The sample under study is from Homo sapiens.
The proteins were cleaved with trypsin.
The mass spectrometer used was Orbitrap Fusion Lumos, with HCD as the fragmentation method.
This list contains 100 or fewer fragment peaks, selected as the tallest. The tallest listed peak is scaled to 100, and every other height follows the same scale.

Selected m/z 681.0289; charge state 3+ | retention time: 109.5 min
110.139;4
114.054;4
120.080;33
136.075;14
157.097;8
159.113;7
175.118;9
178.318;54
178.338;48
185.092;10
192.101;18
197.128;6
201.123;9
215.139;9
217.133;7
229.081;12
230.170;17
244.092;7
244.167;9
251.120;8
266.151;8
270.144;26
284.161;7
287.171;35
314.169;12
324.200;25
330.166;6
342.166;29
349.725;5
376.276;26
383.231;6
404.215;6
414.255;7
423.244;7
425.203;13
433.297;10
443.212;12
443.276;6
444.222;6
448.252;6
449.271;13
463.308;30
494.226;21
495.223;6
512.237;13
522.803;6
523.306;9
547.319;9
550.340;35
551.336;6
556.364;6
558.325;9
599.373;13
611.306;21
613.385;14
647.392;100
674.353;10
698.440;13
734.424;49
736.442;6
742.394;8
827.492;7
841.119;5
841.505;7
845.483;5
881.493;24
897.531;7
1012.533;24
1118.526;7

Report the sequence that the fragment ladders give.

Charge 3+ and m/z 681.0289 put the neutral mass of the precursor at 2040.065 Da.

From the C-terminus, the y series, with water plus one proton (19.018) as its origin:
y1 376.276: +357.258 = K(+229.16)
y2 463.308: +87.032 = S
y3 550.340: +87.032 = S
y4 647.392: +97.052 = P
y5 734.424: +87.032 = S
y6 881.493: +147.069 = F
y7 1012.533: +131.040 = M
What is left from the last y ion to MH+: 1028.54 = a gap, left open

The b series is read from the N-terminus and starts from a proton (1.007):
b1 114.054: +113.047 = A with the terminal +42.01
b2 229.081: +115.027 = D
b3 342.166: +113.085 = L/I
b4 443.212: +101.046 = T
b(n) 742.394: +299.182 = a gap that fits L/I + W (order open)

b 742.394 plus y 1012.533 differs from the neutral mass plus two protons by 287.15 = a gap that fits M + R (order open)

Reading, N- to C-terminus: [Acetyl]-ADLT<gap 299.182><gap 287.15>MFSPSSK[TMT6plex] (unresolved stretches are given as masses). Mass does not tell L from I, so L stands for either.

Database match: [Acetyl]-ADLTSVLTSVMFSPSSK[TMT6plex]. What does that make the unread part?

- SVL: calculated 299.185, observed 299.182
- TSV: calculated 287.148, observed 287.15
Whole peptide: calculated 2040.065 Da, measured 2040.065.

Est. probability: 99%
Interpreted peaks: 647.392 -> y4+; 734.424 -> y5+; 550.340 -> y3+; 120.080 -> immonium F; 463.308 -> y2+; 342.166 -> b3+; 376.276 -> y1+; 324.200 -> y4++; 1012.533 -> y7+; 881.493 -> y6+; 611.306 -> b6-H2O+; 230.170 -> whole tag; 425.203 -> b4-H2O+; 512.237 -> b5-H2O+; 443.212 -> b4+; 314.169 -> a3+; 229.081 -> b2+; 185.092 -> SP internal; 215.139 -> LT internal; 742.394 -> b7+; 157.097 -> SP-CO internal; 330.166 -> DLT internal; 197.128 -> LT-H2O internal; 114.054 -> b1+